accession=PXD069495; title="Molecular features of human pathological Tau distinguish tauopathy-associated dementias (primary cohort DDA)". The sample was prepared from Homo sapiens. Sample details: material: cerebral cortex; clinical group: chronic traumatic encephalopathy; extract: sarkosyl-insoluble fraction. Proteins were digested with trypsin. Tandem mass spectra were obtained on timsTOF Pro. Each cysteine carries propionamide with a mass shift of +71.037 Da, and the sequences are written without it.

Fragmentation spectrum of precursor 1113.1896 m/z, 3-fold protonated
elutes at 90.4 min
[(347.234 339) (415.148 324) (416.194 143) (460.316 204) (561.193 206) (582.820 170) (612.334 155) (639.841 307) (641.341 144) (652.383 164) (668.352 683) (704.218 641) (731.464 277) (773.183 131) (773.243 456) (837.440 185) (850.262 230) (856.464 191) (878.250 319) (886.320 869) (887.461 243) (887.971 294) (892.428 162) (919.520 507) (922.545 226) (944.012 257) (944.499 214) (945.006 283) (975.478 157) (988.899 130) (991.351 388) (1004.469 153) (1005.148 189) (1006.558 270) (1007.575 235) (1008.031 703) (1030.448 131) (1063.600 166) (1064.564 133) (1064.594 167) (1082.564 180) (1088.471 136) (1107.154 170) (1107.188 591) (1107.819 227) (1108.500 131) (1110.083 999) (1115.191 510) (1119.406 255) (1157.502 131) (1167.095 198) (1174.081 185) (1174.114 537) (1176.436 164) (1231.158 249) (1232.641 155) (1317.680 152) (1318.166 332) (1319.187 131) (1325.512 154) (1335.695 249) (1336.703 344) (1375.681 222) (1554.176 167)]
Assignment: [Glu->pyro-Glu]-ESESCDCLQGFQLTHSLGGGTGSGMGTLLISK (confidence 0.75)
Precursor neutral mass: 3336.547 Da
Ions assigned:
y3 347.234
b4 415.148
int. CLQ 416.194
y4 460.316
y12²⁺ 582.820
y14²⁺ 639.841
y15²⁺ 668.352
b6 704.218
y7 731.464
b7 878.250
y19²⁺ 887.461
y19²⁺ M+1 887.971
y9 919.520
y20²⁺ 944.012
b8 991.351
y10 1006.558
y21²⁺ 1008.031
b18²⁺ 1030.448
y11 1063.600
y11 M+1 1064.594
precursor-H2O³⁺ 1107.188
y23²⁺ 1110.083
b9 1119.406
b22-H2O²⁺ 1157.502
y24²⁺ 1174.114
b10 1176.436
y26²⁺ 1317.680
y15 1335.695
y15 M+1 1336.703